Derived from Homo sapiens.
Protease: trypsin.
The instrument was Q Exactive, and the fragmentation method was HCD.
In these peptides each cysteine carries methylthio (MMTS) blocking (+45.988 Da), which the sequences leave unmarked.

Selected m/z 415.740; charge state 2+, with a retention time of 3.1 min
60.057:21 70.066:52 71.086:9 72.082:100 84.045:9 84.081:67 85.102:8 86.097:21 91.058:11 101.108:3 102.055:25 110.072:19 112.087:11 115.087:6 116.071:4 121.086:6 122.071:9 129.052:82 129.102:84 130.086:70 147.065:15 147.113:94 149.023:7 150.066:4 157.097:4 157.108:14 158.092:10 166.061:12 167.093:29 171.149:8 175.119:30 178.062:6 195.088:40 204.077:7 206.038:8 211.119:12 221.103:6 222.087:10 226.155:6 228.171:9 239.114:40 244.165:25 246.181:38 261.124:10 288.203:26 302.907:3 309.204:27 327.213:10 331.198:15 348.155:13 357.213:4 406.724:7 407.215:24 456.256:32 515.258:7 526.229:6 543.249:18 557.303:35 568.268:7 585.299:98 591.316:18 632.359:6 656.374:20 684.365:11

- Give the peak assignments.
  y1 at 147.113, y2 at 246.181, b3 at 327.213, b4 at 456.256, b5 at 585.299, b6 at 684.365, y1-H2O at 129.102, y1-NH3 at 130.086, y2-H2O at 228.171, y3-H2O at 357.213, b2-NH3 at 211.119, b3-H2O at 309.204, b5-NH3 at 568.268, a5 at 557.303, a6 at 656.374, imm V at 72.082, imm E-H2O at 84.045, imm K-NH3 at 84.081, imm K at 101.108, imm E at 102.055, imm R-NH3 at 112.087

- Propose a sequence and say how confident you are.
  RAVEEVK - high, 95%

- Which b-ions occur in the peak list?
  b3, b4, b5 and b6.

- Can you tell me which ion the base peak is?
  It is imm V at m/z 72.082: the immonium ion of valine.